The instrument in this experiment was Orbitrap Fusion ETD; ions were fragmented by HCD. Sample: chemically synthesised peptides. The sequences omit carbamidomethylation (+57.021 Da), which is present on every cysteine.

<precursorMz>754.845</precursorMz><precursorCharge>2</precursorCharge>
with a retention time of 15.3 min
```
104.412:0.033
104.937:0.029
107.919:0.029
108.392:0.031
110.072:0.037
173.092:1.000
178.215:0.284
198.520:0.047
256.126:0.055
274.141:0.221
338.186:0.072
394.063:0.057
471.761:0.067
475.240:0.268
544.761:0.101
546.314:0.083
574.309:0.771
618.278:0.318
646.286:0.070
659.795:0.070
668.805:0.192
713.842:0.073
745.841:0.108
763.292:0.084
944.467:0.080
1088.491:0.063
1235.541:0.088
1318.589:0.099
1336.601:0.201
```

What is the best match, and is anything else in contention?
1) SLHHVPDSASGM(ox)TPG (99%)

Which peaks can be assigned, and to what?
173.092: y2
274.141: y3
338.186: b3
475.240: b4
574.309: b5
944.467: b9
1088.491: b11
544.761: b11++
1235.541: b12
618.278: b12++
1336.601: b13
668.805: b13++
256.126: y3-H2O
1318.589: b13-H2O
659.795: b13-H2O++
546.314: a5
745.841: prec-H2O++
110.072: immonium H

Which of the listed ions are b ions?
b3, b4, b5, b9, b11, b12 and b13.